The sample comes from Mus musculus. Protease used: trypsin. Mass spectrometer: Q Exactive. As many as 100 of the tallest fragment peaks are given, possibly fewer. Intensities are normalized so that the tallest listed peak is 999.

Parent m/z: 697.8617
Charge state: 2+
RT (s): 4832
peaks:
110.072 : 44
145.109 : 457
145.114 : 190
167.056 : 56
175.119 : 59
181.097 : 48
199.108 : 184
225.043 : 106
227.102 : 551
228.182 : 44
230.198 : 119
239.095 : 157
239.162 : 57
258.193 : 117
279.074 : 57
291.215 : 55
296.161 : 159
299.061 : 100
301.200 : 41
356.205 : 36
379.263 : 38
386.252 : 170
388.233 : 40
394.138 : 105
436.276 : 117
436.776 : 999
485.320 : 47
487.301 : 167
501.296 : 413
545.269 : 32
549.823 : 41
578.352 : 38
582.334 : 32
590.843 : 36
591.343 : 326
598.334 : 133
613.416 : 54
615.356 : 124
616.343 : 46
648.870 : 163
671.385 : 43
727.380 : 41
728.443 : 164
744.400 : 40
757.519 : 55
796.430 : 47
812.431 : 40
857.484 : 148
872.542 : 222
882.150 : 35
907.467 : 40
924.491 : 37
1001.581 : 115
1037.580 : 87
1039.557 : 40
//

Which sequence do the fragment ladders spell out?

Given a precursor m/z of 697.8617 and a charge of 2+, the neutral mass equals 1393.709 Da.

The b series is read from the N-terminus and starts from a proton (1.007):
b1 258.193: +257.186 = L/I with the terminal +144.10
b2 386.252: +128.059 = Q
b3 485.320: +99.068 = V
b4 757.519: +272.199 = K(+144.10)
b5 872.542: +115.023 = D
b6 1001.581: +129.039 = E
Difference between MH+ less water and the last b ion: 375.12 = an open gap

Sequence with mass gaps: [iTRAQ4plex]-LQVK[iTRAQ4plex]DE<gap 375.12>. Mass does not tell L from I, so L stands for either.

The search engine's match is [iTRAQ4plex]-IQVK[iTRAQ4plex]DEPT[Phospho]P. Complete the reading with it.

375.12 = PT[Phospho]P (calculated 375.120)
Whole peptide: calculated 1393.710 Da, measured 1393.709.

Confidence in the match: 0.99
Peak assignments: 145.109 -> tag ion | 199.108 -> y2-98 | 227.102 -> internal EP | 230.198 -> a1 | 258.193 -> b1 | 279.074 -> y2-18 | 296.161 -> y3-98 | 379.263 -> b4^2 | 386.252 -> b2 | 388.233 -> internal K[iTRAQ4plex]D | 394.138 -> y3 | 436.776 -> b5^2 | 485.320 -> b3 | 487.301 -> internal VK[iTRAQ4plex]D | 501.296 -> b6^2 | 549.823 -> b7^2 | 591.343 -> b8-98^2 | 615.356 -> internal QVK[iTRAQ4plex]D | 616.343 -> internal VK[iTRAQ4plex]DE | 648.870 -> precursor-98^2 | 757.519 -> b4 | 812.431 -> y6-98 | 872.542 -> b5 | 1001.581 -> b6 | 1039.557 -> y8-98